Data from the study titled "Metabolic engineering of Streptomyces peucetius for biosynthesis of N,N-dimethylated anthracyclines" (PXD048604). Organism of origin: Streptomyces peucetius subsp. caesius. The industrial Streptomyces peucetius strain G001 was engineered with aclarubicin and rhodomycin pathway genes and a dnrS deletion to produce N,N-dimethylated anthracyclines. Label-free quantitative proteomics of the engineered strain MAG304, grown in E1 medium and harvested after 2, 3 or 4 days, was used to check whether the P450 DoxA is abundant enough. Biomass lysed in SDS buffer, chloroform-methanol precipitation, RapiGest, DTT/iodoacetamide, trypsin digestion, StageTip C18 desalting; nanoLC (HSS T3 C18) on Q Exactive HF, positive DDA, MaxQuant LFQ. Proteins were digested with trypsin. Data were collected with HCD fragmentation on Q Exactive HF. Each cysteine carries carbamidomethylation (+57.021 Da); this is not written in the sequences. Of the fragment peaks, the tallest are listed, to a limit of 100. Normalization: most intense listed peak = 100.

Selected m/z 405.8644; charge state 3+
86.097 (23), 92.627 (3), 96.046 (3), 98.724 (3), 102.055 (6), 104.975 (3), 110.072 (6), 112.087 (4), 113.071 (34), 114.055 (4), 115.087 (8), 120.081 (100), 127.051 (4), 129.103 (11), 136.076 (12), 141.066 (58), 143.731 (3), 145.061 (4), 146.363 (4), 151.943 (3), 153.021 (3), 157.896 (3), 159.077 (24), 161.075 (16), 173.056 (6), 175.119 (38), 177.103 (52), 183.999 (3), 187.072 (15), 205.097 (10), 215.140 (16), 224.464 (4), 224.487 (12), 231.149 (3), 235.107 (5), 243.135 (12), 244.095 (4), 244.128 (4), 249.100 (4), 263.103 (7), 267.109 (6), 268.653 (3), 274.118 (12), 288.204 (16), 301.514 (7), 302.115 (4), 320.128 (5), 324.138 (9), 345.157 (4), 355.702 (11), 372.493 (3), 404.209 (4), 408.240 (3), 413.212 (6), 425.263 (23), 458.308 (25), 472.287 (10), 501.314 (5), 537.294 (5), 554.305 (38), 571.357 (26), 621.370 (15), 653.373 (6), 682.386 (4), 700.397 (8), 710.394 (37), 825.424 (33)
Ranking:
#1 ADGFDGVEHLR 0.99
Chemical formula: C52H78N16O18
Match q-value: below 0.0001
Measured neutral mass: 1214.571 Da
Order not fixed by the main ion series: A1-D2
Matched peaks:
Imm-L/I	86.097
Imm-E	102.055
Imm-H	110.072
Imm-R-NH3	112.087
Imm-F	120.081
int DG-CO	145.061
a2	159.077
int DG	173.056
y1	175.119
int GF-CO	177.103
b2	187.072
int GF	205.097
int FD-CO	235.107
b3	244.095
int EH-H2O	249.100
int FD	263.103
int EH	267.109
y4-H2O++	268.653
y2	288.204
y6++	355.702
y7-H2O++	404.209
y3-NH3	408.240
y7++	413.212
y3	425.263
y4	554.305
y5	653.373
y6	710.394
y7	825.424